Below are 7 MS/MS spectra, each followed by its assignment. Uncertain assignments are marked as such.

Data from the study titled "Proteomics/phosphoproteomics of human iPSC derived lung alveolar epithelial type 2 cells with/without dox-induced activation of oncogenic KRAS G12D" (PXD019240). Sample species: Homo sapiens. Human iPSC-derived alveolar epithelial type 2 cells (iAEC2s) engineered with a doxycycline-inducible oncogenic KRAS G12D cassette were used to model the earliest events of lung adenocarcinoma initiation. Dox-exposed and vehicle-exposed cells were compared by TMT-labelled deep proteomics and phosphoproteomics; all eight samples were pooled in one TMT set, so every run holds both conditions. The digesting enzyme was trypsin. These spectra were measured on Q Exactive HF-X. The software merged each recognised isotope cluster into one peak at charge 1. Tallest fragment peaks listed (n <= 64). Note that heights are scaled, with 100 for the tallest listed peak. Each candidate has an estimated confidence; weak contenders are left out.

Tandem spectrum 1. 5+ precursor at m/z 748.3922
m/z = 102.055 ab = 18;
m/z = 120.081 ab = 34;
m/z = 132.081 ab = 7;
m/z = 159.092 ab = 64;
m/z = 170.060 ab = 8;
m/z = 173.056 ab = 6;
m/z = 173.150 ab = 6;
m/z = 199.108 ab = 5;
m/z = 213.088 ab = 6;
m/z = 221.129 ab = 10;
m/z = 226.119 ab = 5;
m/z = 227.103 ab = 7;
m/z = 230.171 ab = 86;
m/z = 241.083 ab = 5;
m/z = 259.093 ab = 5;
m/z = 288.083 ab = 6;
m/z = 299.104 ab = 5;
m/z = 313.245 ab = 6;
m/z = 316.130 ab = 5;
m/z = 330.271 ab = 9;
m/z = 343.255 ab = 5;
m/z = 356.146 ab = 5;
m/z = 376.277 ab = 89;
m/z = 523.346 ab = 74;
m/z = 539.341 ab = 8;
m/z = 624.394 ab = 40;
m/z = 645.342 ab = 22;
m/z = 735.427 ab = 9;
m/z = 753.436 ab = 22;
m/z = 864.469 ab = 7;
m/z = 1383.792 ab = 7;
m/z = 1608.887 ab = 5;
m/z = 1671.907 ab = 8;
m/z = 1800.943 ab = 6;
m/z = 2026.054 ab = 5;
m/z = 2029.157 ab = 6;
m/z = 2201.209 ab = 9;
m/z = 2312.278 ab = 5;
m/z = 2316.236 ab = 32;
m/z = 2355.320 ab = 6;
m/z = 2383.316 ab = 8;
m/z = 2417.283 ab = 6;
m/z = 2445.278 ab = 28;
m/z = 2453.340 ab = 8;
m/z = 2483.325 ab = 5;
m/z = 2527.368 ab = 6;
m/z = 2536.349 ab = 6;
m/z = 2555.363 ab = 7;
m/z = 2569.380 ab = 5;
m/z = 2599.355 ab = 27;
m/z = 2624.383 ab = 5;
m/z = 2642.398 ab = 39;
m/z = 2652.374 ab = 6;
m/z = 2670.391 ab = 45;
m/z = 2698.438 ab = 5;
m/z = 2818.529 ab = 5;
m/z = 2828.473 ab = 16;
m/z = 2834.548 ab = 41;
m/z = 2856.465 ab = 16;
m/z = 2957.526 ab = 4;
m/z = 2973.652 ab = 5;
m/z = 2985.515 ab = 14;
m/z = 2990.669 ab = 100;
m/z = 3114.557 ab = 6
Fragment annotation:
m/z 376.277: y1
m/z 523.346: y2
m/z 624.394: y3
m/z 753.436: y4
m/z 173.056: b2
m/z 288.083: b3
m/z 645.342: b4
m/z 2201.209: b14
m/z 2316.236: b15
m/z 2445.278: b16
m/z 2599.355: b18
m/z 2670.391: b19
m/z 2856.465: b20
m/z 2985.515: b21
m/z 3114.557: b22
m/z 735.427: y4-H2O
m/z 864.469: y5-H2O
m/z 2652.374: b19-H2O
m/z 2417.283: a16
m/z 2642.398: a19
m/z 2828.473: a20
m/z 2957.526: a21
m/z 199.108: int PE-CO
m/z 226.119: int PGA
m/z 227.103: int PE
m/z 241.083: int EE-H2O
m/z 259.093: int EE
m/z 316.130: int WE
m/z 356.146: int PEE
m/z 102.055: E immonium
m/z 120.081: F immonium
m/z 159.092: W immonium
m/z 230.171: tag ion
Peptide call: DGDK(+229.16)PEETQGK(+229.16)AEK(+229.16)DEPGAWEETFK(+229.16) (0.99)
Formula: C153[13C]16H261N35[15N]4O55
Precursor mass error: +0.1 ppm
Bonds covered: 13 of 24
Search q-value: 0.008

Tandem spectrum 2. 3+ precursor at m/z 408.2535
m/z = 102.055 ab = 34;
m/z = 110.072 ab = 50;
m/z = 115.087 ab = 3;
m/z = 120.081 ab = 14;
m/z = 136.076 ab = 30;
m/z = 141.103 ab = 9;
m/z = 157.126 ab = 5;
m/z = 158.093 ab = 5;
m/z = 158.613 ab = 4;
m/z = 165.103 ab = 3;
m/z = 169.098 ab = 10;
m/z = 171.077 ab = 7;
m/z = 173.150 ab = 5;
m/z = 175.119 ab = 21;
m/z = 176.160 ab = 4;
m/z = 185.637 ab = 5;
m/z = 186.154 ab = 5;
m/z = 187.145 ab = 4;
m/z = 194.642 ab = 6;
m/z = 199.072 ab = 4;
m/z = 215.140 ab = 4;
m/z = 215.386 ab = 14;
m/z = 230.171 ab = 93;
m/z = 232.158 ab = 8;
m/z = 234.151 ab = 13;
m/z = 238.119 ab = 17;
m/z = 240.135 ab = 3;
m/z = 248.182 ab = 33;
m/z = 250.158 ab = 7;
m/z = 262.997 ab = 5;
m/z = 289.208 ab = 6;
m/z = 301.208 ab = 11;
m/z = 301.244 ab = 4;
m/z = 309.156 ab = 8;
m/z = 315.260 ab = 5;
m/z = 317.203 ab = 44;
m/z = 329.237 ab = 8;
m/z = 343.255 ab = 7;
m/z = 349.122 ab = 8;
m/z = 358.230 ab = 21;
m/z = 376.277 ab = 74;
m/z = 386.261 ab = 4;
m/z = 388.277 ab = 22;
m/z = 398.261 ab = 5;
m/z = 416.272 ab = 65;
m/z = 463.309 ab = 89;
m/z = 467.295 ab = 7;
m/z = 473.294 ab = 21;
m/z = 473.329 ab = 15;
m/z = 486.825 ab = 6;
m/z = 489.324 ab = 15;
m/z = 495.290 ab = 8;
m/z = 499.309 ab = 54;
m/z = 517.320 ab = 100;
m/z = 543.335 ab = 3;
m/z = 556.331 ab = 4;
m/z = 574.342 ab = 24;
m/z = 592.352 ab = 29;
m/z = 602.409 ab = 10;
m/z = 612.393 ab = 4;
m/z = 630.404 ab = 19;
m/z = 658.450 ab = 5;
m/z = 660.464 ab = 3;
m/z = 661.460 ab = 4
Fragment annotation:
m/z 376.277: y1
m/z 463.309: y2
m/z 232.158: y2(2+)
m/z 592.352: y3
m/z 317.203: b1
m/z 416.272: b2
m/z 517.320: b3
m/z 630.404: b4
m/z 574.342: y3-H2O
m/z 398.261: b2-H2O
m/z 499.309: b3-H2O
m/z 612.393: b4-H2O
m/z 289.208: a1
m/z 388.277: a2
m/z 489.324: a3
m/z 602.409: a4
m/z 187.145: int TL-CO
m/z 215.140: int TL
m/z 102.055: E immonium
m/z 230.171: tag ion
Peptide call: (+229.16)-SVTLESK(+229.16) at M+1 (0.99)
Formula: C48[13C]8H98N10[15N]2O17
Bonds covered: 6 of 6

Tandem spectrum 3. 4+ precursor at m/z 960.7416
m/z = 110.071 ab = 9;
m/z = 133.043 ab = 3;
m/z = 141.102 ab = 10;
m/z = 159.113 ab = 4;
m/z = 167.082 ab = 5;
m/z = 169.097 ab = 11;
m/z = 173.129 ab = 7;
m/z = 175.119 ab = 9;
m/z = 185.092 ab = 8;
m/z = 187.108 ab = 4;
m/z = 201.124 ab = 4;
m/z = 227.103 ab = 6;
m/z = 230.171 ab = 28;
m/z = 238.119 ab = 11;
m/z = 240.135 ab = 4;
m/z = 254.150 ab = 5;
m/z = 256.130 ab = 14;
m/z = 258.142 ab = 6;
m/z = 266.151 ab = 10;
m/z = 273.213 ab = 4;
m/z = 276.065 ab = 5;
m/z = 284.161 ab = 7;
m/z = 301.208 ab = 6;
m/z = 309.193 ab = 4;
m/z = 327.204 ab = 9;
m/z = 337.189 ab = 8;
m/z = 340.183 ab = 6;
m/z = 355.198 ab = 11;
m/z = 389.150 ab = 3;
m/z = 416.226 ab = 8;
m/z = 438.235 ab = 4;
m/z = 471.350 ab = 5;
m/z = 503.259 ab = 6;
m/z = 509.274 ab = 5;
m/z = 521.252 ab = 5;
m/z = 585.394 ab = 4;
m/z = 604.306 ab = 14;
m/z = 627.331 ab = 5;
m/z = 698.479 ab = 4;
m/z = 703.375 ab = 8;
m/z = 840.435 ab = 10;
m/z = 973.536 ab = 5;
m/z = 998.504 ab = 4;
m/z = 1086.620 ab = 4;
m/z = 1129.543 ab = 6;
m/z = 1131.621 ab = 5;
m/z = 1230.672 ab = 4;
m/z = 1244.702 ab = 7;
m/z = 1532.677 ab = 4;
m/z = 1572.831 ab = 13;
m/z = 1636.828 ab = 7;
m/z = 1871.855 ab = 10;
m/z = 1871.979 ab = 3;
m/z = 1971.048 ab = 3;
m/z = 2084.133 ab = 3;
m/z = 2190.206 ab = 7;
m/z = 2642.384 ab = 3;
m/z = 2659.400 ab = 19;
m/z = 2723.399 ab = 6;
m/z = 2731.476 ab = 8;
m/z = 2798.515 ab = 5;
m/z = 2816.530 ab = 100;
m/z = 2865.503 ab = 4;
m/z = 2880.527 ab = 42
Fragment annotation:
m/z 175.119: y1
m/z 416.226: y4
m/z 503.259: y5
m/z 604.306: y6
m/z 703.375: y7
m/z 840.435: y8
m/z 998.504: y10
m/z 1129.543: y11
m/z 1532.677: y15
m/z 1871.855: y18
m/z 169.097: b2
m/z 256.130: b3
m/z 355.198: b4
m/z 238.119: b3-H2O
m/z 337.189: b4-H2O
m/z 509.274: b6-H2O
m/z 141.102: a2
m/z 327.204: a4
m/z 266.151: int PSV-H2O
m/z 284.161: int PSV
m/z 389.150: int IC(+57.02)D
m/z 585.394: int NLK(+229.16)
m/z 698.479: int LNLK(+229.16)
m/z 110.071: H immonium
m/z 133.043: C(cam) immonium
m/z 230.171: tag ion
Peptide call: APSVATVGSIC(+57.02)DLNLK(+229.16)IPEINSSDMSAHVTSPSGR (0.90)
Formula: C159[13C]4H272N45[15N]O56S2
Precursor mass error: -0.6 ppm
Bonds covered: 13 of 34

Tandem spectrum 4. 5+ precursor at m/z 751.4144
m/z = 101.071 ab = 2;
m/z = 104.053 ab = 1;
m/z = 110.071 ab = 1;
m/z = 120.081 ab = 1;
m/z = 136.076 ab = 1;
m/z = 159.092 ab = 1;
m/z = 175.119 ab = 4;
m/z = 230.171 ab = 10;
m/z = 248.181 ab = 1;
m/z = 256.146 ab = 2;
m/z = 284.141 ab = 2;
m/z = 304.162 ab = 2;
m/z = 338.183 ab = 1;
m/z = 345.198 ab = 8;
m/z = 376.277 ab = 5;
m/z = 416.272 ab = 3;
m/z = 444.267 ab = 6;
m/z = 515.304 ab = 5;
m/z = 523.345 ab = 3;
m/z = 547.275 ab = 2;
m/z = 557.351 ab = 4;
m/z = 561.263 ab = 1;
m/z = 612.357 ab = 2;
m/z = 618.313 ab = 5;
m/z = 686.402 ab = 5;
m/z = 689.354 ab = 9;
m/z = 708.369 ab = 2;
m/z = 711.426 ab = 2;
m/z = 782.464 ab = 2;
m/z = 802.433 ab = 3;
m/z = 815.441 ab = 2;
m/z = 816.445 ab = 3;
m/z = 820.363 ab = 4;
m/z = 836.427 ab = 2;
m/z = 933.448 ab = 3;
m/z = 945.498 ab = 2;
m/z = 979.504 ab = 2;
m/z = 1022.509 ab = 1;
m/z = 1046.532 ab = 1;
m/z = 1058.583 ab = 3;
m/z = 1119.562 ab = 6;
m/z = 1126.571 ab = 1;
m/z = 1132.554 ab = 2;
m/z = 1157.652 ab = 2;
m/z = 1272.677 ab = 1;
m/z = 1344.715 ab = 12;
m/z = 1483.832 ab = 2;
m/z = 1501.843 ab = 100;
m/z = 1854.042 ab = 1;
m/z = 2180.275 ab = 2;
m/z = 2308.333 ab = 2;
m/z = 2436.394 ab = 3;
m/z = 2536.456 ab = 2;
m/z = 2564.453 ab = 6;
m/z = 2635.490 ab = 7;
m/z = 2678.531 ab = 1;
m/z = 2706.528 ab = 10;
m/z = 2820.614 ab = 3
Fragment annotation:
m/z 175.119: y1
m/z 304.162: y2
m/z 561.263: y4
m/z 820.363: y6
m/z 933.448: y7
m/z 1046.532: y8
m/z 515.304: b3
m/z 612.357: b4
m/z 711.426: b5
m/z 782.464: b6
m/z 2180.275: b16
m/z 2308.333: b17
m/z 2436.394: b18
m/z 2564.453: b19
m/z 2635.490: b20
m/z 2706.528: b21
m/z 2536.456: a19
m/z 2678.531: a21
m/z 101.071: Q immonium
m/z 104.053: M immonium
m/z 230.171: tag ion
Peptide call: (+229.16)-VGEPVALSEEERLK(+229.16)LAQQQAALLMQQEER at M+1 (0.99)
Formula: C156[13C]8H277N43[15N]2O52S
Bonds covered: 15 of 28
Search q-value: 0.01

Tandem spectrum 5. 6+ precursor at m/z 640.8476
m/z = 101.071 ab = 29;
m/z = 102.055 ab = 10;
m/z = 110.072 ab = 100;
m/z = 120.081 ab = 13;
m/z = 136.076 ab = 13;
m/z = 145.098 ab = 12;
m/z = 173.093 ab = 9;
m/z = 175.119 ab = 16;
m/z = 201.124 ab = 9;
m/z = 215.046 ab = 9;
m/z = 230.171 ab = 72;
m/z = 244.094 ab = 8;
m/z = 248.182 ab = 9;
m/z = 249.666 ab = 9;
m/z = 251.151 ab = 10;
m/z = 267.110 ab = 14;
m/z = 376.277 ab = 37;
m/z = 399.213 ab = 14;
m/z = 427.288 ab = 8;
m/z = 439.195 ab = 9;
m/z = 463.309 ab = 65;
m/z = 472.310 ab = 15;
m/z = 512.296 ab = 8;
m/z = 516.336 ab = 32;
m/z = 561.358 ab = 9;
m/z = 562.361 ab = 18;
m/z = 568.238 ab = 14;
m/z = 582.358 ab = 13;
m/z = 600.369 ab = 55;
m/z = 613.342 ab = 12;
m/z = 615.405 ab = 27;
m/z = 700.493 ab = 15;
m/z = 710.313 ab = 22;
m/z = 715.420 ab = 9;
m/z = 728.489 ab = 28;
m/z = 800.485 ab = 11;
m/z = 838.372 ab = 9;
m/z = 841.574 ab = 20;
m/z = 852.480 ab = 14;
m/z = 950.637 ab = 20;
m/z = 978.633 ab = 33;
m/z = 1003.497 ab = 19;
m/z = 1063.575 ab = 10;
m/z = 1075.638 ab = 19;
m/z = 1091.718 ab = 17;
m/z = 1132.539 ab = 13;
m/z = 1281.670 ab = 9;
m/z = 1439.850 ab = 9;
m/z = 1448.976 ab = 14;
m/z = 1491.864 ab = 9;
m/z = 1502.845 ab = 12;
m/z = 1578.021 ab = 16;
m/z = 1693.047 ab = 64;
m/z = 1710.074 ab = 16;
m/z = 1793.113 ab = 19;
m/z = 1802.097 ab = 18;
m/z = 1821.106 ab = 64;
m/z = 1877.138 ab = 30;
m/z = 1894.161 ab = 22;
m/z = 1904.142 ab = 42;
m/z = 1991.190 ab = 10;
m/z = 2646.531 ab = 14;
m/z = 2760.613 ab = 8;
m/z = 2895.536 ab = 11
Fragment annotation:
m/z 376.277: y1
m/z 463.309: y2
m/z 600.369: y3
m/z 800.485: y5
m/z 2646.531: y17
m/z 173.093: b2
m/z 439.195: b4
m/z 568.238: b5
m/z 710.313: b7
m/z 838.372: b8
m/z 582.358: y3-H2O
m/z 145.098: a2
m/z 101.071: Q immonium
m/z 102.055: E immonium
m/z 110.072: H immonium
m/z 120.081: F immonium
m/z 230.171: tag ion
Peptide call: TAEHEAAQQDLQSK(+229.16)FVAK(+229.16)ENEVQSLHSK(+229.16) (0.90)
Formula: C158[13C]12H274N43[15N]3O54
Precursor mass error: -0.1 ppm
Bonds covered: 10 of 27

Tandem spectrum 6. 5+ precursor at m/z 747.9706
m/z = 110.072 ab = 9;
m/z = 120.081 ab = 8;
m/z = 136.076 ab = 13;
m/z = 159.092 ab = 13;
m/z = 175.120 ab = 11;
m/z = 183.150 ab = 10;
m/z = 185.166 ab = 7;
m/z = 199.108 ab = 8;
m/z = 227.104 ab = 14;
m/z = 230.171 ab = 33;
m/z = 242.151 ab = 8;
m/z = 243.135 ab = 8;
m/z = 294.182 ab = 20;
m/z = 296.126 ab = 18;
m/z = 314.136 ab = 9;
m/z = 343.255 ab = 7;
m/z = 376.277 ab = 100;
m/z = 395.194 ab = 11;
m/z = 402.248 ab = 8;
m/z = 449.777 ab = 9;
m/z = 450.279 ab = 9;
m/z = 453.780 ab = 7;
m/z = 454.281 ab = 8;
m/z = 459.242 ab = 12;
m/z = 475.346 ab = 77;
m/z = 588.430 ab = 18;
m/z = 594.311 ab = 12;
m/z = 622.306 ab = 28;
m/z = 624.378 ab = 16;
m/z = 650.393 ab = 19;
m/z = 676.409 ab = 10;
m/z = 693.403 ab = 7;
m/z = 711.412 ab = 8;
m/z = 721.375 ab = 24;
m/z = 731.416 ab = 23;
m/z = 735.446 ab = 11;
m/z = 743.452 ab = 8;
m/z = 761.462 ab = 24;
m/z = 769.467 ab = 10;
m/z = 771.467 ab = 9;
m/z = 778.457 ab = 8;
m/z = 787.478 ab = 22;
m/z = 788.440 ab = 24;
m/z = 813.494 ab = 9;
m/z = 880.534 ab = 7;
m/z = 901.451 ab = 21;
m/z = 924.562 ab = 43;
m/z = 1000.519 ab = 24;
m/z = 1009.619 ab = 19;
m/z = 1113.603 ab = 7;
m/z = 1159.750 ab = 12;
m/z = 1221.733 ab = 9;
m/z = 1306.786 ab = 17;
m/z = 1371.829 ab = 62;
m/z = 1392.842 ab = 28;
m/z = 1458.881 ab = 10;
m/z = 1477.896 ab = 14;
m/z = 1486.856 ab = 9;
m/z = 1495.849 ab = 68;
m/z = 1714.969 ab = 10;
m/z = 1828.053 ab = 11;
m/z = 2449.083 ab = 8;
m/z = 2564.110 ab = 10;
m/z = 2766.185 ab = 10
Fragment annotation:
m/z 376.277: y1
m/z 475.346: y2
m/z 588.430: y3
m/z 314.136: b3
m/z 2564.110: b21
m/z 2766.185: b23
m/z 296.126: b3-H2O
m/z 395.194: b4-H2O
m/z 110.072: H immonium
m/z 230.171: tag ion
Peptide call: DPTVHDDVLELEM(+15.99)DELNRHEC(+57.02)MAPLTALVK(+229.16) (0.75); else DPTVHDDVLELEMDELNRHEC(+57.02)M(+15.99)APLTALVK(+229.16) (0.05); else DPTVH(+15.99)DDVLELEMDELNRHEC(+57.02)MAPLTALVK(+229.16) (0.05)
The site of the modification is ambiguous.

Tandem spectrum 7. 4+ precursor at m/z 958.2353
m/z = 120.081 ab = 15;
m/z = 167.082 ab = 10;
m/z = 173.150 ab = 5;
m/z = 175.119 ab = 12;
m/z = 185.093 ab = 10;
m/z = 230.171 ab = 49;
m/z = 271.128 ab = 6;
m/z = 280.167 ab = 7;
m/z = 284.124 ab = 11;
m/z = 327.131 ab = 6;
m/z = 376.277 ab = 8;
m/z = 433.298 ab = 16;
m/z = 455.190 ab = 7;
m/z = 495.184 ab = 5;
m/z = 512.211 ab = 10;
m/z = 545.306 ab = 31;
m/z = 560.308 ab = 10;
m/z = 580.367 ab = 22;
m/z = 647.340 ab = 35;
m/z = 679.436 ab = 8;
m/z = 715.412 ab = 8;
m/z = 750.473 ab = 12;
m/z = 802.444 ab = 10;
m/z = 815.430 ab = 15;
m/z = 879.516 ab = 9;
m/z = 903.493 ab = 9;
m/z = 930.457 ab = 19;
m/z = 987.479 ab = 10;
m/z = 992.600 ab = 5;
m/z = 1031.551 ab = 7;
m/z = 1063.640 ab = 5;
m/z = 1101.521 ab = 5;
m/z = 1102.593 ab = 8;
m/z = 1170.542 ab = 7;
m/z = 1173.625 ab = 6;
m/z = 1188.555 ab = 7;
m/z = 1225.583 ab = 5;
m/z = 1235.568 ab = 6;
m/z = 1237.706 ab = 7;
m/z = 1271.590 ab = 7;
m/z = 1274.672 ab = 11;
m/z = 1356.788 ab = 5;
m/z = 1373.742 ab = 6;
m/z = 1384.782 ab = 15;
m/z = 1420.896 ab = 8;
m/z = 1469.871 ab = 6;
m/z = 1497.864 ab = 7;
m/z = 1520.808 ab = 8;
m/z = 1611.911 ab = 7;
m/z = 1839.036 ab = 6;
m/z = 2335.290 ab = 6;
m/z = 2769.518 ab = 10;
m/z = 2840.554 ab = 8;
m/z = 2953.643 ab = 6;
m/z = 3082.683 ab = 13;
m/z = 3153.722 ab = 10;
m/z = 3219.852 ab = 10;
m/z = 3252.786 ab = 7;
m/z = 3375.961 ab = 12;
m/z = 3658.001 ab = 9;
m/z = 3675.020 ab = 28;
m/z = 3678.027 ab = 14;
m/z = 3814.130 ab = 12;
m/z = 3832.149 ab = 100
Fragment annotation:
m/z 175.119: y1
m/z 545.306: y5
m/z 715.412: y7
m/z 802.444: y8
m/z 903.493: y9
m/z 1031.551: y10
m/z 1102.593: y11
m/z 1173.625: y12
m/z 1274.672: y13
m/z 1373.742: y14
m/z 1520.808: y15
m/z 560.308: b3
m/z 647.340: b4
m/z 815.430: b6
m/z 930.457: b7
m/z 987.479: b8
m/z 1101.521: b9
m/z 1188.555: b10
m/z 1170.542: b10-H2O
m/z 1271.590: b11-H2O
m/z 284.124: int PAN(+0.98)
m/z 327.131: int PDN
m/z 455.190: int PAN(+0.98)GN
m/z 512.211: int PDNNA
m/z 120.081: F immonium
m/z 230.171: tag ion
Peptide call: (+229.16)-LGC(+57.02)SPAN(+0.98)GNSTVPSLPDNNALFVTAAQTSGLPSSVR (0.99)
Formula: C160[13C]4H266N45[15N]O57S
Precursor mass error: -0.9 ppm
Bonds covered: 18 of 35